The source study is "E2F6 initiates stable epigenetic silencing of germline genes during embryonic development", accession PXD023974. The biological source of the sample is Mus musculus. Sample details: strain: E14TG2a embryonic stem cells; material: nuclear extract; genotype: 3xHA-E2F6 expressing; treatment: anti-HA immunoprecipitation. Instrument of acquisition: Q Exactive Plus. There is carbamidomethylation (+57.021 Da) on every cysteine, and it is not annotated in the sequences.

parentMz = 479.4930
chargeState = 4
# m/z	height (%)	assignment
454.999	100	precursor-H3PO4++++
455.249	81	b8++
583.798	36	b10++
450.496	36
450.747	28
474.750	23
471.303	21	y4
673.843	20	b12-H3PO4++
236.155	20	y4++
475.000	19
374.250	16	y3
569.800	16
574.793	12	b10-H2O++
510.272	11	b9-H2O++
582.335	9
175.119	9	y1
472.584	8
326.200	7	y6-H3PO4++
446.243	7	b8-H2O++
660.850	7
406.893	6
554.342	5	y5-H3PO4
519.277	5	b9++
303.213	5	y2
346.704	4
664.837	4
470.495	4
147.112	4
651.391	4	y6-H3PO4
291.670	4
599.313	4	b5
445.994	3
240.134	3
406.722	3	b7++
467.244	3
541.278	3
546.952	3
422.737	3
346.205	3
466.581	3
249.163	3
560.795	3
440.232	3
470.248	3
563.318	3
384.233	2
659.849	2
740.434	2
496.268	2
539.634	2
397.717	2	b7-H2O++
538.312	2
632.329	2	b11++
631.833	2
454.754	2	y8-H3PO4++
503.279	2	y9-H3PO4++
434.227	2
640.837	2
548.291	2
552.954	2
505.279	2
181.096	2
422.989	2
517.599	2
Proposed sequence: EAIREGRPQEPT(+79.97)PAKR
Conf.: very high
Close rivals: none in contention
Modifications: phosphorylation on T12 | Elemental formula: C77H132N27O28P | Precursor error: -2.3 ppm | Bond coverage: 10 of 15 | Protein match: Serine/arginine repetitive matrix protein 2 (Srrm2, Q8BTI8) | Position in protein: 2542-2557 | Taxon: Mus musculus